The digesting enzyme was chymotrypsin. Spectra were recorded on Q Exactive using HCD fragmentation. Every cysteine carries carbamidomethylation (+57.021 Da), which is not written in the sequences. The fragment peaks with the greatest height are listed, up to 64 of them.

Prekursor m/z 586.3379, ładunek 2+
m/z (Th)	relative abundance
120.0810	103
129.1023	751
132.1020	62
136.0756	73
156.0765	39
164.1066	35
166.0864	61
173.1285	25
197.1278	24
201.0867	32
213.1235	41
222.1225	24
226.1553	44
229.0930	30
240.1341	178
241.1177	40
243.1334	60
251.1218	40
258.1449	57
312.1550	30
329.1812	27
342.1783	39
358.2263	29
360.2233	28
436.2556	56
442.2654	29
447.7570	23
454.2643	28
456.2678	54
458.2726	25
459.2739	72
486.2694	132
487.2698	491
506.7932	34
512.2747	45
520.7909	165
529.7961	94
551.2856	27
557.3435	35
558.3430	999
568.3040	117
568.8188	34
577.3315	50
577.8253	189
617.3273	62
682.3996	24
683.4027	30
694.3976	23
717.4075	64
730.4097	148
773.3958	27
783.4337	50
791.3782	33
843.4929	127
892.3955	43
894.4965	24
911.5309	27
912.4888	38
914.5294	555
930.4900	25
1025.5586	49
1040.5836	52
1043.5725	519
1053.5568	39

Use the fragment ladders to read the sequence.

Converting the precursor at m/z 586.3379 (2+) to neutral mass gives 1170.661 Da.

y ions, from the C-terminus, starting at water plus a proton (19.018):
y1 132.1020: +113.0842 = L/I
y? 617.3273: +485.2253 = an open gap
y? 730.4097: +113.0824 = L/I
y? 843.4929: +113.0832 = L/I
y? 914.5294: +71.0365 = A
y? 1043.5725: +129.0431 = E
MH+ exceeds the last y ion by 128.10, corresponding to K

The b ions, taken from the N-terminus, build up from a proton (1.007):
b2 258.1449: +257.1376 = possibly E + K, or R + T (order not shown)
b3 329.1812: +71.0363 = A
b4 442.2654: +113.0842 = L/I
b? 911.5309: +469.2655 = an open gap
Subtracting water and the last b ion from MH+: 242.13 = possibly E + L/I, or K + N (order not shown)

From b 911.5309, y 617.3273 and the neutral mass: 356.18 = an open gap
From b 911.5309, y 132.1020 and the neutral mass: 129.04 = E

Result: KEALL[356.18]EL, incomplete where a mass is shown. Any L could be I.

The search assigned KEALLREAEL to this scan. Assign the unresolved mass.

The gap of 356.18 is REA, calculated 356.181.
Peptide mass: 1170.661 Da (calculated).

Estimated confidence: firm, 99%
Explained peaks:
y1 132.1020
b2-18 240.1341
b2-17 241.1177
y2-18 243.1334
b2 258.1449
b3-17 312.1550
b3 329.1812
b4 442.2654
b8-17^2 447.7570
b8^2 456.2678
b9-17^2 512.2747
b9^2 520.7909
precursor-18^2 577.3315
precursor-17^2 577.8253
y5 617.3273
y6 730.4097
y7 843.4929
b8-17 894.4965
b8 911.5309
y8 914.5294
y9-18 1025.5586
y9 1043.5725